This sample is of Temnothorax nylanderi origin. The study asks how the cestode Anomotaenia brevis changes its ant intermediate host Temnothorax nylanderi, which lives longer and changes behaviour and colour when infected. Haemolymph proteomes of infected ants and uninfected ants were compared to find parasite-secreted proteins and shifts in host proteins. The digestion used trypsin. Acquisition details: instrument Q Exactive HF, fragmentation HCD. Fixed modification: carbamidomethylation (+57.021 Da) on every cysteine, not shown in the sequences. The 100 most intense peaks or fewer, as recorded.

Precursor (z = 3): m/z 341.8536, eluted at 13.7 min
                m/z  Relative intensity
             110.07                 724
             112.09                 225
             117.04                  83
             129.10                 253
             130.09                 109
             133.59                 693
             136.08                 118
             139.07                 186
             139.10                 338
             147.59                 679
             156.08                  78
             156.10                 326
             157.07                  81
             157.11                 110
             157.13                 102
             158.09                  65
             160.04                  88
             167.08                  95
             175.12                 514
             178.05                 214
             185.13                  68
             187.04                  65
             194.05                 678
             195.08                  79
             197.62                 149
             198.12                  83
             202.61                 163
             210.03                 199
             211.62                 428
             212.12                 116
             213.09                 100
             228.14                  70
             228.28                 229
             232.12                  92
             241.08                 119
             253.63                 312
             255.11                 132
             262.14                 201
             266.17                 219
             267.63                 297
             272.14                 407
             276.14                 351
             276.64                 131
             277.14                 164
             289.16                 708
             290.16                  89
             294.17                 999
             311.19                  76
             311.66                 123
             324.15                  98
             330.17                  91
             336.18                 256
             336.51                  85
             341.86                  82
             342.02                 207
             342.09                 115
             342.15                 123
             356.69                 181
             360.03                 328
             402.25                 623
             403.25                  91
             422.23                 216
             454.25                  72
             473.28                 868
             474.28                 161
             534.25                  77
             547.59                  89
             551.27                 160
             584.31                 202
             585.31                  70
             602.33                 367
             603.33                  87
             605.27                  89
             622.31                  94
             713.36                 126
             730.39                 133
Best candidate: RHQEAINR
Estimated confidence: confident
Could also be: nothing close
Mods: none; Molecular formula: C41H70N18O13; Cleavages seen: 6 of 7; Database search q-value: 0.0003
Peak identities:
110.07  immonium H
112.09  immonium R-17
139.07  b2-17(2+)
147.59  b2(2+)
157.11  y1-18
157.13  internal AI-28
158.09  y1-17
175.12  y1
185.13  internal AI
202.61  b3-18(2+)
211.62  b3(2+)
212.12  b3(2+)+i
228.14  internal IN
266.17  a2
267.63  b4-17(2+)
272.14  y2-17
276.14  b4(2+)
276.64  b4(2+)+i
289.16  y2
290.16  y2+i
294.17  b2
311.66  b5(2+)
336.18  prec-17(3+)
336.51  prec-17(3+)+i
341.86  prec(3+)
356.69  y6-18(2+)
402.25  y3
403.25  y3+i
422.23  b3
473.28  y4
474.28  y4+i
534.25  b4-17
551.27  b4
584.31  y5-18
602.33  y5
603.33  y5+i
622.31  b5
713.36  y6-17
730.39  y6